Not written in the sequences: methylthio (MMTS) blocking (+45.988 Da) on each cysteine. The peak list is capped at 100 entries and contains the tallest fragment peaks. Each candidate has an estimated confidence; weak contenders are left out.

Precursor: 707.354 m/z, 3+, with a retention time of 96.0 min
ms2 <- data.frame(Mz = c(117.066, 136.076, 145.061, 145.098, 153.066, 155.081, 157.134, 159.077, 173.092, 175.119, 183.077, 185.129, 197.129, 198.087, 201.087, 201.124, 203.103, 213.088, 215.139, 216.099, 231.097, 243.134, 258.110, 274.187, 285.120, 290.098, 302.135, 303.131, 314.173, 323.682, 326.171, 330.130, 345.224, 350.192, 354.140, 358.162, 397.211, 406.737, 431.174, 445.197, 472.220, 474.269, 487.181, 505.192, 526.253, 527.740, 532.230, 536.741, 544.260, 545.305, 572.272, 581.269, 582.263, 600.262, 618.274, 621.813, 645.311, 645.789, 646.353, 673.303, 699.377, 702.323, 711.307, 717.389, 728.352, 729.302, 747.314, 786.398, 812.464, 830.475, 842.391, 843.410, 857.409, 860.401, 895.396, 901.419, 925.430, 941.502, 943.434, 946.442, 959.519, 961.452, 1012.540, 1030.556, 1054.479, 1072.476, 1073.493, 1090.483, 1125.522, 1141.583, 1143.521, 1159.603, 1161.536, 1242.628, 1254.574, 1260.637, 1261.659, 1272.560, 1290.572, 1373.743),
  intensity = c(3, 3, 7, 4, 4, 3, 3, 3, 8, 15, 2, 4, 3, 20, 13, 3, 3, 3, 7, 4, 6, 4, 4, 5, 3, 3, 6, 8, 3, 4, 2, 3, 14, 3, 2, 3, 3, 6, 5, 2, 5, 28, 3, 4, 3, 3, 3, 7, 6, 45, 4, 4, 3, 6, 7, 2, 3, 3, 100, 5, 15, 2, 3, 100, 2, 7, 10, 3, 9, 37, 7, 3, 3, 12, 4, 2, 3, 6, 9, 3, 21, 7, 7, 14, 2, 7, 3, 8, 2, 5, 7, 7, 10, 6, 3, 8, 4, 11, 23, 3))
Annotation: 646.353 [y6] | 717.389 [y7] | 545.305 [y5] | 830.475 [y8] | 474.269 [y4] | 1290.572 [b13] | 959.519 [y9] | 198.087 [b3-H2O] | 175.119 [y1] | 699.377 [y7-H2O] | 1030.556 [y10] | 345.224 [y3] | 201.087 [int. EA] | 860.401 [b9] | 1272.560 [b13-H2O] | 747.314 [b8] | 1161.536 [b12] | 812.464 [y8-H2O] | 943.434 [b10-H2O] | 173.092 [int. AT] | 1260.637 [y12] | 1090.483 [b11] | 303.131 [b4] | 1012.540 [y10-H2O] | 145.061 [b2] | 729.302 [b8-H2O] | 1143.521 [b12-H2O] | 961.452 [b10] | 842.391 [b9-H2O] | 1072.476 [b11-H2O] | 215.139 [int. LT] | 1159.603 [y11] | 618.274 [b7] | 1242.628 [y12-H2O] | 941.502 [y9-H2O] | 302.135 [int. TEA] | 406.737 [y8-H2O 2+] | 600.262 [b7-H2O] | 231.097 [int. TE] | 274.187 [y2] | 1141.583 [y11-H2O] | 243.134 [int. LE] | 216.099 [b3] | 505.192 [b6] | 323.682 [y6 2+] | 185.129 [int. LA] | 145.098 [int. AT-CO] | 159.077 [int. SA] | 358.162 [int. DLE] | 487.181 [b6-H2O] | 203.103 [int. TE-CO] | 285.120 [b4-H2O] | 330.130 [int. EAE] | 213.088 [int. TE-H2O] | 290.098 [int. SSD] | 157.134 [int. LA-CO] | 1373.743 [y13] | 314.173 [int. AEL] | 117.066 [a2] | 155.081 [int. AT-H2O] | 197.129 [int. LT-H2O] | 350.192 [y7-H2O 2+] | 621.813 [y12-H2O 2+] | 183.077 [int. EA-H2O] | 445.197 [int. SDLE]
Call: GSASSDLELTEAELATAEAVR
Match probability: 99%
Other contenders: n/a
Modifications: none | Molecular formula: C87H146N24O37 | Intensity explained: 86% | Bond coverage: 18 of 20 | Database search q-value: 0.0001 | Order taken from the database: G1-S2, S5-D6

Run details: The sample derives from Rattus norvegicus. Recorded for this sample: strain: BXH6 recombinant inbred; material: liver; genotype: wild type. Peptides were produced with trypsin as the protease. Run on Orbitrap Exploris 480, fragmented with HCD.